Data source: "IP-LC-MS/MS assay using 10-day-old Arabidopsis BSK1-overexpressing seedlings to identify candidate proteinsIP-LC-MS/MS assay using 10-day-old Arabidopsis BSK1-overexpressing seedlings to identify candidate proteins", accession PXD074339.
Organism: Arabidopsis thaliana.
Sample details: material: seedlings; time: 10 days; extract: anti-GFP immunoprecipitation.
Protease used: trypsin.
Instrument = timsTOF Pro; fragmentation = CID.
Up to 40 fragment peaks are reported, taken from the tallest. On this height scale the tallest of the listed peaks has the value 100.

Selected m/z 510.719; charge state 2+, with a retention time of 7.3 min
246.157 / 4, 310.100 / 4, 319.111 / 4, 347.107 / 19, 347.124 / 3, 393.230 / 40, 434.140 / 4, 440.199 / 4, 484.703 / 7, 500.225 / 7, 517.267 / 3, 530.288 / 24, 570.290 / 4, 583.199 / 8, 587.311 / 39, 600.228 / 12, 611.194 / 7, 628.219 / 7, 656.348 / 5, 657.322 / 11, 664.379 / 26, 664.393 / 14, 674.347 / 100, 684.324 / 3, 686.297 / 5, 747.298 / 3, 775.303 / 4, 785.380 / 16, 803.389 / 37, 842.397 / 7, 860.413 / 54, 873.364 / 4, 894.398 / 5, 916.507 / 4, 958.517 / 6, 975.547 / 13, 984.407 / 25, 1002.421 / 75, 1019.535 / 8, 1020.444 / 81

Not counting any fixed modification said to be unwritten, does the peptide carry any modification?
Yep: carbamidomethylation on C1.

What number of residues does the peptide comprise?
9 residues long.

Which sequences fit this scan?
C[Carbamidomethyl]GESGHFAR 0.99

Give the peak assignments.
y2+ 246.157
a3+ 319.111
b3+ 347.107
y3+ 393.230
b4+ 434.140
y4+ 530.288
y5-NH3+ 570.290
y5+ 587.311
a6+ 600.228
b6+ 628.219
y6-NH3+ 657.322
y6+ 674.347
y7-H2O+ 785.380
y7+ 803.389
y8-H2O+ 842.397
y8+ 860.413
parent+ 1020.444

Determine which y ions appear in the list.
y2, y3, y4, y5, y6, y7 and y8.

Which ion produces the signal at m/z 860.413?
The ion observed at m/z 860.413 is y8+. It represents the last 8 residues (GESGHFAR), charge 1+.

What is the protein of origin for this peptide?
Cold shock protein 2 (CSP2, Q41188), residues 188 to 196 (not unique: other genes encoding it, 6).

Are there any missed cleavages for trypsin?
None.